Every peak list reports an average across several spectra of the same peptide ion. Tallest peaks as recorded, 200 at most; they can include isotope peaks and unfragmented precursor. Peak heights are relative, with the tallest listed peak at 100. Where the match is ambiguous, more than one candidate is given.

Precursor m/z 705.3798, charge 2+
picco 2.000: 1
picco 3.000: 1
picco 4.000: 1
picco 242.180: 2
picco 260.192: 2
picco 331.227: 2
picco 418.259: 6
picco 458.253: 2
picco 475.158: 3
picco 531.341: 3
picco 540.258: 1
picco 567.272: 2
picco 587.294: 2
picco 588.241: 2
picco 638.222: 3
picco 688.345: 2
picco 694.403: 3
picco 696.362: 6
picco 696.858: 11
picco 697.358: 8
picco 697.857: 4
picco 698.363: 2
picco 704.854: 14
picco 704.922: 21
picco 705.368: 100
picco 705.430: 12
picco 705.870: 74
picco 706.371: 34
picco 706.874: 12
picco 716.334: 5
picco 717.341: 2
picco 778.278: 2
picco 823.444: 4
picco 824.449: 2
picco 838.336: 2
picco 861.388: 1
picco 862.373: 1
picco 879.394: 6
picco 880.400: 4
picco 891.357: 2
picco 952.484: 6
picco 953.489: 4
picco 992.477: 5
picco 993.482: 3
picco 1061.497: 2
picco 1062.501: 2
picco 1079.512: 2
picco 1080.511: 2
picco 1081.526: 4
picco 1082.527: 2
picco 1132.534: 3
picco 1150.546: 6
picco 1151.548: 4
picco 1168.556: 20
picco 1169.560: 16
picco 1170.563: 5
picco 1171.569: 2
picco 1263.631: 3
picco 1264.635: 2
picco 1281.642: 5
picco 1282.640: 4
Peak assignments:
  242.180 b2
  260.192 y2
  331.227 y3
  418.259 y4
  458.253 b4
  475.158 SEEE internal
  531.341 y5
  540.258 b9++
  587.294 b5
  688.345 a6
  694.403 y6
  696.362 prec-H2O++
  696.858 prec-NH3++
  697.358 prec-NH3++ 13C
  697.857 prec-NH3++ 13C2
  698.363 prec-NH3++ 13C3
  705.368 prec++
  705.870 prec++ 13C
  706.371 prec++ 13C2
  706.874 prec++ 13C3
  716.334 b6
  717.341 b6 13C
  823.444 y7
  824.449 y7 13C
  861.388 b7-H2O
  862.373 b7-NH3
  879.394 b7
  880.400 b7 13C
  952.484 y8
  953.489 y8 13C
  992.477 b8
  993.482 b8 13C
  1061.497 b9-H2O
  1062.501 b9-H2O 13C
  1079.512 b9
  1080.511 b9 13C
  1081.526 y9
  1082.527 y9 13C
  1132.534 b10-H2O
  1150.546 b10
  1151.548 b10 13C
  1168.556 y10
  1169.560 y10 13C
  1170.563 y10 13C2
  1171.569 y10 13C3
  1263.631 b11
  1264.635 b11 13C
  1281.642 y11
  1282.640 y11 13C
Proposed sequence: KISEEEYISAIK
Probability correct: 99%
Monoisotopic mass: 1408.7450 Da

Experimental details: Sample organism: Zea mays. Fragmentation method: CID.